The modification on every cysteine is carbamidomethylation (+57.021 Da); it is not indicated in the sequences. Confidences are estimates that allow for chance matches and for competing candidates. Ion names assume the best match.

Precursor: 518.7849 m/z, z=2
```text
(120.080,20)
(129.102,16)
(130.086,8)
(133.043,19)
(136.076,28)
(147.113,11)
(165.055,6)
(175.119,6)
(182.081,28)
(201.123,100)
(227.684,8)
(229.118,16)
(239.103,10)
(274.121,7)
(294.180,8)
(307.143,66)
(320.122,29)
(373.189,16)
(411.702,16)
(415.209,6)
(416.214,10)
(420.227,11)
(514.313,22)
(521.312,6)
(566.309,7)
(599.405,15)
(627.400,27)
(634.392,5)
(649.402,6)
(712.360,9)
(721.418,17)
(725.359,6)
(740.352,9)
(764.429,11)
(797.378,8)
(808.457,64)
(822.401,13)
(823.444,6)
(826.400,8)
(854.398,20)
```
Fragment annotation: 147.113 = y1 | 294.180 = y2 | 521.312 = y4 | 634.392 = y5 | 721.418 = y6 | 808.457 = y7 | 229.118 = b2 | 129.102 = y1-H2O | 130.086 = y1-NH3 | 201.123 = a2 | 416.214 = int. SSLQ | 120.080 = immonium F
Best candidate: DLSSLQVFK 0.99
Mods: none; Molecular formula: C47H77N11O15; Theoretical neutral mass: 1035.5601 Da; Share of listed intensity explained: 40%; Bonds covered: 6 of 8; Taxon: Homo sapiens; Observed mass: 1035.555 Da; Order taken from the database: D1-L2, Q6-V7

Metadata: This one is from Homo sapiens. Experimental condition: material: colon biopsy tissue; clinical group: severe ulcerative colitis; treatment: none (no infliximab history). Digestion of the proteins employed trypsin. Instrument: Orbitrap Exploris 480 (fragmentation by HCD).